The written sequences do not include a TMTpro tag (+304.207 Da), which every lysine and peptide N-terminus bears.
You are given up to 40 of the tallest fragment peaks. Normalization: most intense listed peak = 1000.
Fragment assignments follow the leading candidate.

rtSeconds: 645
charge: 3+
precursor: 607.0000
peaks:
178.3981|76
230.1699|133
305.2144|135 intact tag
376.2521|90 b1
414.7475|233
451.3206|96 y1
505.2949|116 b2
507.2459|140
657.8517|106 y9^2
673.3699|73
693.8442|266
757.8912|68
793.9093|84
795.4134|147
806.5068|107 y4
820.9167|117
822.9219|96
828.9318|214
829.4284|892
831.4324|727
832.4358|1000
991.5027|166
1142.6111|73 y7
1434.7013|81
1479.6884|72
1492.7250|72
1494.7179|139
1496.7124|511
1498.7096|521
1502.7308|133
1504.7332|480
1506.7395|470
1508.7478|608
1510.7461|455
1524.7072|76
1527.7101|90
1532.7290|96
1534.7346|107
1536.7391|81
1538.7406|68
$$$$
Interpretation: AETAAQDVQQK with a sodium ion in place of a proton (+21.982 Da); the site is not settled [doubtful]
Observed mass: 1817.978 Da

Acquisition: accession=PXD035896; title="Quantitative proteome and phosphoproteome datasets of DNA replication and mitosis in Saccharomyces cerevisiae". The biological material was derived from Saccharomyces cerevisiae. Cells harvested by centrifugation, rinsed with 20% TCA, digested, TMT-labelled and multiplexed; proteome and phosphopeptide-enriched fractions analysed on Orbitrap Fusion Lumos and Orbitrap Eclipse. Sample conditions: strain: W303; material: cells; genotype: wild type; medium: YEPD (yeast extract, peptone, glucose); method: TMT isobaric labelling. Proteolysis was carried out with trypsin. Spectra were acquired by HCD fragmentation.